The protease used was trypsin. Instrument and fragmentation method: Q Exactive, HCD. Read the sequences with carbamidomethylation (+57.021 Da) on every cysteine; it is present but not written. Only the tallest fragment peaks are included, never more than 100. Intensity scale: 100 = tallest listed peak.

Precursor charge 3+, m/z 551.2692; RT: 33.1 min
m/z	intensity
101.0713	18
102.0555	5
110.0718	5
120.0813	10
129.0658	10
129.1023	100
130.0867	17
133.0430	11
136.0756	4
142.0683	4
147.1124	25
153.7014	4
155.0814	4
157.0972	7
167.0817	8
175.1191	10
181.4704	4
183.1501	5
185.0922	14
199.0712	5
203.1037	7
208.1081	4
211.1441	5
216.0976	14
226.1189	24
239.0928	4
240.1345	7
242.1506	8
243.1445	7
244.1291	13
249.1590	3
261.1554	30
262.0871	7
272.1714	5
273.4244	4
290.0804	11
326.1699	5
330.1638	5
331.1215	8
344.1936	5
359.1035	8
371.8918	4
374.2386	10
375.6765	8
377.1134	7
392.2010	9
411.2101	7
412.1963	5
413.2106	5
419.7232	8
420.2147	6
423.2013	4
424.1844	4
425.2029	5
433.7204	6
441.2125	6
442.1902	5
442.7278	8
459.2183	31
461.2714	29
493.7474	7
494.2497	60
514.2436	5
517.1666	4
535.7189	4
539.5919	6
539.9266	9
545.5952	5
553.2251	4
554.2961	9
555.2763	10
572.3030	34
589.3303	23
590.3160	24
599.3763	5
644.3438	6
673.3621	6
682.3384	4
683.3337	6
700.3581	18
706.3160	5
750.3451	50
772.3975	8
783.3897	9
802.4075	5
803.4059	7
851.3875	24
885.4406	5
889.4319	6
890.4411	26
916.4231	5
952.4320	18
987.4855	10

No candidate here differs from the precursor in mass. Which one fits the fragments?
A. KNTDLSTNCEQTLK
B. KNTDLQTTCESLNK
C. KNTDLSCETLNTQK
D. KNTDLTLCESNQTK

B - KNTDLQTTCESLNK. Matched b and y ions stand at 5 for A, 14 for B, 5 for C and 6 for D.

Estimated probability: 99%
Ion assignments: 129.1023 -> y1-H2O, 750.3451 -> y6, 572.3030 -> b5, 459.2183 -> b4, 261.1554 -> y2, 461.2714 -> y4, 147.1124 -> y1, 851.3875 -> y7, 226.1189 -> b2-NH3, 590.3160 -> y5, 101.0713 -> Imm-Q, 700.3581 -> b6, 952.4320 -> y8, 130.0867 -> y1-NH3, 185.0922 -> internal TT-H2O, 216.0976 -> internal NT, 244.1291 -> y2-NH3, 133.0430 -> Imm-C(cam), 290.0804 -> internal CE, 555.2763 -> b5-NH3, 374.2386 -> y3, 783.3897 -> b7-H2O, 392.2010 -> b7-H2O²⁺, 554.2961 -> b5-H2O, 359.1035 -> internal CES-H2O, 242.1506 -> internal LQ, 442.7278 -> b8-H2O²⁺, 375.6765 -> y6²⁺, 331.1215 -> internal NTD, 203.1037 -> internal TT, 377.1134 -> internal CES, 262.0871 -> internal TC, 243.1445 -> b2, 683.3337 -> b6-NH3, 441.2125 -> b4-H2O, 442.1902 -> b4-NH3, 102.0555 -> Imm-E, 545.5952 -> prec-NH3³⁺, 344.1936 -> b3, 330.1638 -> internal TDL